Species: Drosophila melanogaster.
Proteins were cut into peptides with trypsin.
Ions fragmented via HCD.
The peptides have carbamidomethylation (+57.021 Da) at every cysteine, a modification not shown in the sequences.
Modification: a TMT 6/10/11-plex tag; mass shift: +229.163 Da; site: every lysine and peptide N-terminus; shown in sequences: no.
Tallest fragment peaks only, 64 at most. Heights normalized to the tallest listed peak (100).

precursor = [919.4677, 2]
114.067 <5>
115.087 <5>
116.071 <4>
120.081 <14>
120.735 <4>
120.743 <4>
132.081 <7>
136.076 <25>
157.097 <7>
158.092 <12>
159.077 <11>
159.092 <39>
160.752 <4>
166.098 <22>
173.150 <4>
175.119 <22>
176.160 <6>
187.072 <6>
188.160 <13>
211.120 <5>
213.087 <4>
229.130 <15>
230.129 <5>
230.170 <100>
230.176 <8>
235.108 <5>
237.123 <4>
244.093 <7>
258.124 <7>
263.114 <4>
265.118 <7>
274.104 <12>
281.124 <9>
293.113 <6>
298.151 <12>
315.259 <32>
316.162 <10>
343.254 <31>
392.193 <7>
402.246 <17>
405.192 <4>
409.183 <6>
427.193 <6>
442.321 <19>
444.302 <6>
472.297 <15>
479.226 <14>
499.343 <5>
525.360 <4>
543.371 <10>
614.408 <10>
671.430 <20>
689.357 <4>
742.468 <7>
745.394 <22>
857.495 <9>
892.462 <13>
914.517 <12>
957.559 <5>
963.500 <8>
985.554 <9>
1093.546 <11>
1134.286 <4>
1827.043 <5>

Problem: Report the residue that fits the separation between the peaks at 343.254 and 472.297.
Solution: Difference 129.043, in line with glutamate (E) (residue mass 129.043).

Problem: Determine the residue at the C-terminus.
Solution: Arginine [R].

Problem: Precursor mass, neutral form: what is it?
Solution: M = (m/z − 1.00728) × 2 = 1836.921 Da.

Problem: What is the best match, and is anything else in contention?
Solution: {"LETGN[Deamidated]FAWASEGVAR": "fairly high"}

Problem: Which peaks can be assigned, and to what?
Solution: y1 +R at 175.119, y4 +GVA at 402.246, y7 +ASE at 689.357, y10 +FAW at 1093.546, b1 +L at 343.254, b2 +E at 472.297, b5 +TGN[Deamidated] at 745.394, b6 +F at 892.462, b7 +A at 963.500, y1-NH3 at 158.092, y2-NH3 at 229.130, a1 at 315.259, a2 at 444.302, internal-TGN[Deamidated] at 274.104, internal-FAW at 405.192, immonium F at 120.081, immonium W at 159.092, whole tag at 230.170